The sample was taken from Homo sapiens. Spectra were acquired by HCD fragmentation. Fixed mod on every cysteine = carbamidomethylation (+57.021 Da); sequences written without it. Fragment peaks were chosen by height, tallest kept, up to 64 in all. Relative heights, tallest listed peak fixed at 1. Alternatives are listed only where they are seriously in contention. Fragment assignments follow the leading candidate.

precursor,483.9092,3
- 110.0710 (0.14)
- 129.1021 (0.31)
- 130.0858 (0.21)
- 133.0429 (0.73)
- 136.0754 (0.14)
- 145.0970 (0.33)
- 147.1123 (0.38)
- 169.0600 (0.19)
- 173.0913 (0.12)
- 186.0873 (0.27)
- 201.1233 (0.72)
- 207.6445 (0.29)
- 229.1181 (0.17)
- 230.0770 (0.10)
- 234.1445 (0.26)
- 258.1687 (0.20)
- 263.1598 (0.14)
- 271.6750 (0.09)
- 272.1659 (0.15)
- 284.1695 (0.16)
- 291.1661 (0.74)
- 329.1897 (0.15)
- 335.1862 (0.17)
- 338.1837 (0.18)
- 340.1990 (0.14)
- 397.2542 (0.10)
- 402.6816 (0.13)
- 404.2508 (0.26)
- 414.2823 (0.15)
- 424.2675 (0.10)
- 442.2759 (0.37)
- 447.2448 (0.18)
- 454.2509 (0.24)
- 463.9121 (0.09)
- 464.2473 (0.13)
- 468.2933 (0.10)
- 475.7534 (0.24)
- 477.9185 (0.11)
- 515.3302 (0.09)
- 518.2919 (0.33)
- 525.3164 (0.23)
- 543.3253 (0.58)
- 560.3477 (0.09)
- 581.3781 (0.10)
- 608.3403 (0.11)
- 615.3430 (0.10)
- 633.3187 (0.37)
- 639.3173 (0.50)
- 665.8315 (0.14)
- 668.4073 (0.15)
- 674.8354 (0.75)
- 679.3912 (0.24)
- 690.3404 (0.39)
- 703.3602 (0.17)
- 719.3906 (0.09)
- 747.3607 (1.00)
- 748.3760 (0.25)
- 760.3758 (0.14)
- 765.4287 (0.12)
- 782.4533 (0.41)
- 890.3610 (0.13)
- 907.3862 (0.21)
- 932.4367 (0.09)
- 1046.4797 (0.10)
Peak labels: y1 at 147.11, y2 at 234.14, y3 at 291.17, y4 at 404.25, y5 at 518.29, y6 at 633.32, y7 at 690.34, y8 at 747.36, y9 at 907.39, y12^2 at 639.32, y13^2 at 674.84, b2 at 173.09, b3 at 329.19, b4 at 442.28, b5 at 543.33, b5^2 at 272.17, b6 at 703.36, b7 at 760.38, y1-H2O at 129.10, y1-NH3 at 130.09, y9-NH3 at 890.36, y13-H2O^2 at 665.83, b4-H2O at 424.27, b5-H2O at 525.32, b5-H2O^2 at 263.16, a2 at 145.10, a4 at 414.28, a5 at 515.33, N[Deamidated]N internal at 230.08, Imm-C(cam) at 133.04
Best hit: TARITCGGN[Deamidated]NIGSK
Confidence: 95%
Modifications: deamidation on N9
Calculated monoisotopic mass: 1448.7042 Da
Precursor error: +1.1 ppm
Explained intensity: 61%
Backbone bonds with an ion: 13 of 13